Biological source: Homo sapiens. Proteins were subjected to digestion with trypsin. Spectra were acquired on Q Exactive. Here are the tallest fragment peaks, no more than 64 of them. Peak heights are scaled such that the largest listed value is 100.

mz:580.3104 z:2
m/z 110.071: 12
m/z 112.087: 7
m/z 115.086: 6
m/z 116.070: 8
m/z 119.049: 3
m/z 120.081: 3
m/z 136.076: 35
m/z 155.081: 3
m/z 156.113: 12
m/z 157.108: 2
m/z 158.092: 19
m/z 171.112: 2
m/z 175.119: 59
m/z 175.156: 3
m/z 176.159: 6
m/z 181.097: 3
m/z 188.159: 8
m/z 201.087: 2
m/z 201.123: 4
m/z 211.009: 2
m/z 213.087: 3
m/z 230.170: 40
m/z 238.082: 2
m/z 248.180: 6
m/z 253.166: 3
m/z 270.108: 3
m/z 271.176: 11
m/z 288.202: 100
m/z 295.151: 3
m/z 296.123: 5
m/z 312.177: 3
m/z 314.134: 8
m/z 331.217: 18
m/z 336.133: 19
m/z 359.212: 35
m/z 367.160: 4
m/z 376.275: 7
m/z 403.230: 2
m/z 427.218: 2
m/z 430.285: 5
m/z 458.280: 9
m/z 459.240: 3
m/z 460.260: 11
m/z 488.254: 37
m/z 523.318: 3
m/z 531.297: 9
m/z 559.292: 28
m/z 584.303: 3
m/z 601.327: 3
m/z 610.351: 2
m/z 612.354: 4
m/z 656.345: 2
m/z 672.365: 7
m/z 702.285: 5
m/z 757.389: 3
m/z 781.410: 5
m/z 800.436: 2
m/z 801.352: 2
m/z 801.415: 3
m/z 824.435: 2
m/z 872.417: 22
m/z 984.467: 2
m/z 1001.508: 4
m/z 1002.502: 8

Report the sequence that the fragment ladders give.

Neutral mass 1158.606 Da (precursor m/z 580.3104, 2+).

y fragments, read from the C-terminus, starting with one water and one proton (19.018):
y1 175.119: +156.101 = R
y2 288.202: +113.083 = L/I
y3 403.230: +115.028 = D
y5 601.327: +198.097 = a gap consistent with P + T
y6 672.365: +71.038 = A
y7 801.415: +129.050 = E
Whole peptide (MH+) minus the last y ion: 358.20 = E with the terminal +229.16

b series, N-terminal residue first, counted from a proton (1.007):
b1 359.212: +358.205 = E with the terminal +229.16
b2 488.254: +129.042 = E
b3 559.292: +71.038 = A
b4 656.345: +97.053 = P
b5 757.389: +101.044 = T
b6 872.417: +115.028 = D
What remains between the final b ion and the whole peptide (MH+, less water)? 269.19 = a gap consistent with L/I + R

It matches (+229.16)-EEAPTDLR, which is 1158.608 Da by calculation. The mass differences alone cannot distinguish L from I.

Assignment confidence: 99%
Fragment assignments: 175.12: y1, 288.20: y2, 403.23: y3, 601.33: y5, 672.37: y6, 801.42: y7, 359.21: b1, 488.25: b2, 559.29: b3, 656.35: b4, 757.39: b5, 872.42: b6, 157.11: y1-H2O, 158.09: y1-NH3, 271.18: y2-NH3, 584.30: y5-NH3, 331.22: a1, 460.26: a2, 531.30: a3, 201.09: int EA, 296.12: int PTD-H2O, 314.13: int PTD, 427.22: int PTDL, 112.09: imm R-NH3, 230.17: whole tag